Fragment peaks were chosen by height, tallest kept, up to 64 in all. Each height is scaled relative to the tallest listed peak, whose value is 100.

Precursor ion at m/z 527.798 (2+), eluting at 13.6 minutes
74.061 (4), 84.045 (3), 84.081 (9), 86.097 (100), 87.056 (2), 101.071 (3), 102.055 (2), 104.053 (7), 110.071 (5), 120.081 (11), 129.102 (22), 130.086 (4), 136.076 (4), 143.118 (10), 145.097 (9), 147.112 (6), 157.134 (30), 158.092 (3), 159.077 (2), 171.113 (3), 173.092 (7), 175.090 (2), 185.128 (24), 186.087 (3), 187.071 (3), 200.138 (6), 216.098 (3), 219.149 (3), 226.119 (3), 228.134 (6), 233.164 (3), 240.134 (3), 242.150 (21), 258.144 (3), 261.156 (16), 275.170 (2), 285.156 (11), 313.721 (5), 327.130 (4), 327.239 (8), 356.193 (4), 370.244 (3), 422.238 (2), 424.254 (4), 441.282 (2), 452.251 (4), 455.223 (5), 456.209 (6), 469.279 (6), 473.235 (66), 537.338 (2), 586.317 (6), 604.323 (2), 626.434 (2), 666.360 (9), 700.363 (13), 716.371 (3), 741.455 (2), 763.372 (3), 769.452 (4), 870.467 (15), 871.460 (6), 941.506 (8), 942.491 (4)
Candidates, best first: {"IAGINIPDNK": "almost certain"}
Formula: C46H79N13O15
Theoretical neutral mass: 1053.5819 Da
Bond coverage: 8 of 9
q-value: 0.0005
Fragment assignments:
74.061 4 unknown
84.045 3 unknown
84.081 9 immonium K-NH3
86.097 100 immonium L/I
87.056 2 immonium N
101.071 3 unknown
102.055 2 unknown
104.053 7 unknown
110.071 5 unknown
120.081 11 unknown
129.102 22 y(1)-H2O
130.086 4 y(1)-NH3
136.076 4 unknown
143.118 10 internal GI-CO
145.097 9 unknown
147.112 6 y(1)
157.134 30 a(2)
158.092 3 unknown
159.077 2 unknown
171.113 3 internal GI
173.092 7 unknown
175.090 2 unknown
185.128 24 b(2)
186.087 3 unknown
187.071 3 unknown
200.138 6 internal IN-CO
216.098 3 unknown
219.149 3 unknown
226.119 3 unknown
228.134 6 internal IN
233.164 3 unknown
240.134 3 unknown
242.150 21 b(3)
258.144 3 unknown
261.156 16 y(2)
275.170 2 unknown
285.156 11 internal GIN
313.721 5 unknown
327.130 4 internal PDN
327.239 8 unknown
356.193 4 internal AGIN
370.244 3 unknown
422.238 2 unknown
424.254 4 unknown
441.282 2 a(5)
452.251 4 b(5)-NH3
455.223 5 y(4)-H2O
456.209 6 y(4)-NH3
469.279 6 b(5)
473.235 66 y(4)
537.338 2 unknown
586.317 6 y(5)
604.323 2 unknown
626.434 2 unknown
666.360 9 unknown
700.363 13 y(6)
716.371 3 unknown
741.455 2 unknown
763.372 3 unknown
769.452 4 unknown
870.467 15 y(8)
871.460 6 unknown
941.506 8 y(9)
942.491 4 unknown

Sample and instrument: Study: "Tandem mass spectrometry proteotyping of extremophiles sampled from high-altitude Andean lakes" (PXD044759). Environmental isolates cultivated from high-altitude Andean lakes were identified by tandem mass spectrometry proteotyping and compared with 16S rRNA gene sequencing. This dataset holds the shotgun proteome of isolate SS13, a potential new genus related to Chromatiaceae/Alteromonadaceae, searched against a Rheinheimera pan-proteome and its own genome-derived database. Recorded for this sample: organism: unclassified Chromatiaceae bacterium; strain: isolate SS13; material: cells. The proteins had been digested by trypsin. Acquired on Q Exactive HF.